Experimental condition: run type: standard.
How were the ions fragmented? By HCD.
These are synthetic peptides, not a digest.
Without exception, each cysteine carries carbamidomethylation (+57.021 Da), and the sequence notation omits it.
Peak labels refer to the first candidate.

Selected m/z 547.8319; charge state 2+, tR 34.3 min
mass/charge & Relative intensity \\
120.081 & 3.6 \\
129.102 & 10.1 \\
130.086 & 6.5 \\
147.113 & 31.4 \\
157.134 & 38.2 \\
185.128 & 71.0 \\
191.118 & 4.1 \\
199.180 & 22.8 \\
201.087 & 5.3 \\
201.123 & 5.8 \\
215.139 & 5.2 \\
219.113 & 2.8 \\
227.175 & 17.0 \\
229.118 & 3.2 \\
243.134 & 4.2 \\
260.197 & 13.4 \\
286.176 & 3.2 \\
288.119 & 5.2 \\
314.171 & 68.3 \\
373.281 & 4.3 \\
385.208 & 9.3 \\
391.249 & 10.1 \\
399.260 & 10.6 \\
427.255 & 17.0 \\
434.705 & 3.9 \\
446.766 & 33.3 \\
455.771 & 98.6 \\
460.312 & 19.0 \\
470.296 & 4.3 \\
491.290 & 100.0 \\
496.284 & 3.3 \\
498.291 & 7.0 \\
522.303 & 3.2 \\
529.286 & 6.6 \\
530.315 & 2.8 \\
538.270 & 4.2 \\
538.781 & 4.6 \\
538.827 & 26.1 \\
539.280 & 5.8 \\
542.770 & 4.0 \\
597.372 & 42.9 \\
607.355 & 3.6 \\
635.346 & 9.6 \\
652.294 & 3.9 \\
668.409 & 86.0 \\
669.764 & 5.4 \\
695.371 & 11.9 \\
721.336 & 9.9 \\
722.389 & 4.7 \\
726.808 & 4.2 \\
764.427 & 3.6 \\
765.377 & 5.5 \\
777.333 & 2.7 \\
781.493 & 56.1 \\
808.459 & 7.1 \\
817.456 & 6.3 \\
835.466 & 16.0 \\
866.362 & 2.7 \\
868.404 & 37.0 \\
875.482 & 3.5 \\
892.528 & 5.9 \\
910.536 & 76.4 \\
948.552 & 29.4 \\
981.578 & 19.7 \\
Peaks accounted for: y1-H2O 129.102; y1-NH3 130.086; y1 147.113; a2 157.134; b2 185.128; LL-CO internal 199.180; AE internal 201.087; SL internal 201.123; EI-CO internal 215.139; LL internal 227.175; EI internal 243.134; y2 260.197; a3 286.176; b3 314.171; y3 373.281; AEIA internal 385.208; y7^2 391.249; a4 399.260; b4 427.255; y8-H2O^2 446.766; y8^2 455.771; y4 460.312; a5 470.296; y9^2 491.290; b5 498.291; parent-H2O^2 538.827; y5 597.372; a6 607.355; b6 635.346; y6 668.409; b7 722.389; y7 781.493; b8-H2O 817.456; b8 835.466; y8-H2O 892.528; y8 910.536; b9 948.552; y9 981.578
Peptide matches:
  LAEIAHSLLK - 99%
Modifications: none
Calculated monoisotopic mass: 1093.6495 Da
Matched intensity: 87%
Cleavages seen: 9 of 9
Precursor neutral mass: 1093.649 Da
Order taken from the database: none